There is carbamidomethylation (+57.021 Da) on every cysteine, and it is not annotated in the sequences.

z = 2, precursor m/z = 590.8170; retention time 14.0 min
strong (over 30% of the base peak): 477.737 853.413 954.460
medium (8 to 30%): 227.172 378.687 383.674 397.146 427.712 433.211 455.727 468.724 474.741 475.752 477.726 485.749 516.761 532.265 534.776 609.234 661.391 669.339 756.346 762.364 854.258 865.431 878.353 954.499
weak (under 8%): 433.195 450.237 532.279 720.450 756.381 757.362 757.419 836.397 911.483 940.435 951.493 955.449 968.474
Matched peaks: 433.211: y3, 532.279: y4, 669.339: y5, 378.687: y6++, 853.413: y7, 954.460: y8, 477.737: y8++, 227.172: b2, 836.397: y7-NH3, 468.724: y8-H2O++
Best hit: IITPSHVEER, very high, 99%
Mods: none
Chemical formula: C51H85N15O17
Theoretical neutral mass: 1179.6248 Da
Bonds covered: 6 of 9
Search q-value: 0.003
Protein's organism: Homo sapiens
Termini: one end was not made by the enzyme

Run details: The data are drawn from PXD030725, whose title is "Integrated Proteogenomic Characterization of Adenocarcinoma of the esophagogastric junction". Sample species: Homo sapiens. Proteins were cut into peptides with trypsin. The mass spectrometer used for acquisition was autoflex.